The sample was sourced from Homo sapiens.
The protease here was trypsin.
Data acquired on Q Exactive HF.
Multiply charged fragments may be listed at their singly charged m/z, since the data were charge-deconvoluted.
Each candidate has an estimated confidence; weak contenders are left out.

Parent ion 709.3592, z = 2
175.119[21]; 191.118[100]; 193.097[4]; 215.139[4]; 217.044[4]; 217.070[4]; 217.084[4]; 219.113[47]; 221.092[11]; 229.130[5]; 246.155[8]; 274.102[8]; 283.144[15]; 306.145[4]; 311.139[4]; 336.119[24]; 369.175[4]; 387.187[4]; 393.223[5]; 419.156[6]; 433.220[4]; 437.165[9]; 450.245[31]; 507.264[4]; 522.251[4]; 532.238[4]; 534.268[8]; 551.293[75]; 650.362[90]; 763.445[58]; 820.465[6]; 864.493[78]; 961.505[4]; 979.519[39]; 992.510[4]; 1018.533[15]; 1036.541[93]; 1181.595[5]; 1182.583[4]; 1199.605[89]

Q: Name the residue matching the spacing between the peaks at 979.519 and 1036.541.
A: A difference of 57.022 is observed; it matches glycine (G), residue mass 57.021.

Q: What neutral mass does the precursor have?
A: Using (m/z − 1.00728) × 2, the mass is 1416.704 Da.

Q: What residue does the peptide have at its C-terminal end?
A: That is arginine (R).

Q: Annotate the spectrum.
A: {"175.119": "y1", "191.118": "a2", "193.097": "int. YG-CO", "215.139": "int. TL", "217.084": "int. DT", "219.113": "b2", "221.092": "int. YG", "229.130": "y2-NH3", "246.155": "y2", "274.102": "int. GDT", "283.144": "int. FY-CO", "306.145": "int. TGF", "311.139": "int. FY", "336.119": "int. YGD", "387.187": "int. GDTL", "393.223": "y3", "433.220": "y4-NH3", "437.165": "int. YGDT", "450.245": "y4", "534.268": "y5-NH3", "551.293": "y5", "650.362": "y6", "763.445": "y7", "864.493": "y8", "961.505": "y9-H2O", "979.519": "y9", "1018.533": "y10-H2O", "1036.541": "y10", "1181.595": "y11-H2O", "1182.583": "y11-NH3", "1199.605": "y11"}

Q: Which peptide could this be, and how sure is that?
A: AFYGDTLVTGFAR
Match confidence: very high